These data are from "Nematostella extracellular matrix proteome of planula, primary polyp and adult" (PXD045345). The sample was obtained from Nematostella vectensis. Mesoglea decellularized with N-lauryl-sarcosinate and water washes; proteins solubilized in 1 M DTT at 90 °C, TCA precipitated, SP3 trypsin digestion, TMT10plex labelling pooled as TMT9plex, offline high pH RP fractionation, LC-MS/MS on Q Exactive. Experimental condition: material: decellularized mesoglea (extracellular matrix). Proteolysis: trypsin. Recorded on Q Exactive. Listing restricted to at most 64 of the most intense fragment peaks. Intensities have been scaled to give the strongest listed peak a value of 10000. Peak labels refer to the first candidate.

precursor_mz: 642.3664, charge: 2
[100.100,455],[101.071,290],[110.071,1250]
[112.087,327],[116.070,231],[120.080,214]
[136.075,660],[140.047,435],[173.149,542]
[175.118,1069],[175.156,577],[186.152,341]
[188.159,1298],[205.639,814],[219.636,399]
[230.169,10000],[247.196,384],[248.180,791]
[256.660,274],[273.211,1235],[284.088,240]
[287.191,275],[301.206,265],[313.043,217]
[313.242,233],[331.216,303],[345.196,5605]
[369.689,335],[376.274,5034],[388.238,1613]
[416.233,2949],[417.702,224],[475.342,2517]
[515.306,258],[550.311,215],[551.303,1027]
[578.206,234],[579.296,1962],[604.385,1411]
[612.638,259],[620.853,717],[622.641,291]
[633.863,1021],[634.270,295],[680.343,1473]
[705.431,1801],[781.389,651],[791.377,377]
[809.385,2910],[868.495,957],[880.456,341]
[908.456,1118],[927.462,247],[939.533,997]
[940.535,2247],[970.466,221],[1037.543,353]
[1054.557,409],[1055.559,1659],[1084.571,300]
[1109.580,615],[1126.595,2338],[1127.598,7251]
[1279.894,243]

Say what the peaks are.
y1 +K[TMT6plex] = 376.274, y2 +V = 475.342, y3 +E = 604.385, y4 +T = 705.431, y5 +Y = 868.495, y6 +A = 939.533, b1 +[TMT6plex]-D = 345.196, b2 +A = 416.233, b3 +Y = 579.296, b4 +T = 680.343, b5 +E = 809.385, b6 +V = 908.456, b5-H2O = 791.377, a2 = 388.238, a3 = 551.303, a5 = 781.389, a6 = 880.456, imm Y = 136.075, intact tag = 230.169

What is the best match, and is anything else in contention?
- [TMT6plex]-DAYTEVK[TMT6plex] (0.99)